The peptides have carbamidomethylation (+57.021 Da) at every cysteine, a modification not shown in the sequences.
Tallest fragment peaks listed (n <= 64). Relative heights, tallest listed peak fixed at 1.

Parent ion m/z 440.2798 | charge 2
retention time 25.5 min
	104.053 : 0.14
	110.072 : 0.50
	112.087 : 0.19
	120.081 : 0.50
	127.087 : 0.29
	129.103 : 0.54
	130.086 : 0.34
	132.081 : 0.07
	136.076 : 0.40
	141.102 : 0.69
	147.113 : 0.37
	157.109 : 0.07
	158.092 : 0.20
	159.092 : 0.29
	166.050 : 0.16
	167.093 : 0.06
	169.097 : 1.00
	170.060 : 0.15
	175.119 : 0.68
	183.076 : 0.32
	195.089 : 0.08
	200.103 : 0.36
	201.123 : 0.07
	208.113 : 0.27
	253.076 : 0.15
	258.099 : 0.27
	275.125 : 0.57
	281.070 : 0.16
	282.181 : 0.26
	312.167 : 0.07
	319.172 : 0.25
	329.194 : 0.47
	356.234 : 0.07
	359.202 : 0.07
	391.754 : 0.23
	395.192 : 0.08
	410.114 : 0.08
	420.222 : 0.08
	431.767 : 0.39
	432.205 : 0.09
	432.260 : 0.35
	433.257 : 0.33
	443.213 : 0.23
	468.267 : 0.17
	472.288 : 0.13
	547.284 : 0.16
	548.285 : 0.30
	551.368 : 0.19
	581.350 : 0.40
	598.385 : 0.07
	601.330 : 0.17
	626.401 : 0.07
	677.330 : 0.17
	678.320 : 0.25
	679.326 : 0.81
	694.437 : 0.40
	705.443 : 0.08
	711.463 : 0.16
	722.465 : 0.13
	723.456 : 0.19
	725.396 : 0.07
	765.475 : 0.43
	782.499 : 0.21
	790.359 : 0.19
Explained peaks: 175.12 -> y1 +R, 329.19 -> y3 +PG, 598.39 -> y5 +LR, 711.46 -> y6 +I, 356.23 -> y6(2+), 782.50 -> y7 +A, 391.75 -> y7(2+), 169.10 -> b2 +PA, 282.18 -> b3 +I, 551.37 -> b5 +LR, 705.44 -> b7 +PG, 157.11 -> y1-H2O, 158.09 -> y1-NH3, 312.17 -> y3-NH3, 468.27 -> y4-NH3, 581.35 -> y5-NH3, 694.44 -> y6-NH3, 765.48 -> y7-NH3, 141.10 -> a2, 431.77 -> parent-NH3(2+), 112.09 -> R-NH3 immonium
Best candidate: PAILRPGR (65%); else PALIRPGR (15%); else PALLRPGR (15%)
Observed mass: 878.545 Da

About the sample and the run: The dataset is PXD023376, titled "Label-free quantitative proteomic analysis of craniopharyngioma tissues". The sample was obtained from Homo sapiens. Experimental condition: material: tumor tissue; clinical group: papillary craniopharyngioma. Cleavage enzyme: trypsin. Spectra were acquired by HCD fragmentation; the instrument was Q Exactive Plus.